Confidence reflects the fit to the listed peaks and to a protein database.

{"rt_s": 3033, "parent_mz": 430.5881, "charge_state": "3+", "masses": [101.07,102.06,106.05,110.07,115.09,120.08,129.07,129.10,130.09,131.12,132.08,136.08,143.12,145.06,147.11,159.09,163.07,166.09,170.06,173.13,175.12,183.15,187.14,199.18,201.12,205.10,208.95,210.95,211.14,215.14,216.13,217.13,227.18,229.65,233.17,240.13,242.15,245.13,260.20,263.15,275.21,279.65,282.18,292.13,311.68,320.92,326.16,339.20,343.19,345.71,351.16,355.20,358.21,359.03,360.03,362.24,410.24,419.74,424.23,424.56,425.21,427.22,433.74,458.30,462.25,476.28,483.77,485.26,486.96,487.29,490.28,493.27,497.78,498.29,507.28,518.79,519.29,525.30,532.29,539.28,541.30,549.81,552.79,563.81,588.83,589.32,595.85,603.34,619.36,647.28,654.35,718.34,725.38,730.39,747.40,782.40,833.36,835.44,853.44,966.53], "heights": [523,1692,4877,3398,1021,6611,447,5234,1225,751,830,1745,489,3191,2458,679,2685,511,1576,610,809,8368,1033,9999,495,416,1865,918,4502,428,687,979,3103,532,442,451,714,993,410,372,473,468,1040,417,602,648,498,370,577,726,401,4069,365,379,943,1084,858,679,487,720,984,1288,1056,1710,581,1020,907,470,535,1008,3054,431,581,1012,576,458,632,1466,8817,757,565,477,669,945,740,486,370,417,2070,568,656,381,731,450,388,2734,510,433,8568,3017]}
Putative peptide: ILPLAGAEYSKK
Confidence: 0.99
Formula: C60H100N14O17 | Calculated mass: 1288.7391 Da | Mass error: +2.6 ppm | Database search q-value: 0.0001
Marked peaks: {"147.11": "y1", "275.21": "y2", "362.24": "y3", "525.30": "y4", "263.15": "y4²⁺", "654.35": "y5", "725.38": "y6", "782.40": "y7", "853.44": "y8", "427.22": "y8²⁺", "966.53": "y9", "483.77": "y9²⁺", "532.29": "y10²⁺", "355.20": "y10³⁺", "588.83": "y11²⁺", "227.18": "b2", "129.10": "y1-H2O", "130.09": "y1-NH3", "835.44": "y8-H2O", "563.81": "b11-NH3²⁺", "199.18": "a2", "242.15": "int. LAG", "282.18": "int. PLA", "339.20": "int. PLAG", "410.24": "int. PLAGA", "539.28": "int. PLAGAE", "102.06": "imm E", "136.08": "imm Y"}

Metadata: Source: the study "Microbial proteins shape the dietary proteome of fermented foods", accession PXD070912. Enzyme used for proteolysis: trypsin. Tandem mass spectra were obtained on Orbitrap Exploris 480 by means of HCD fragmentation.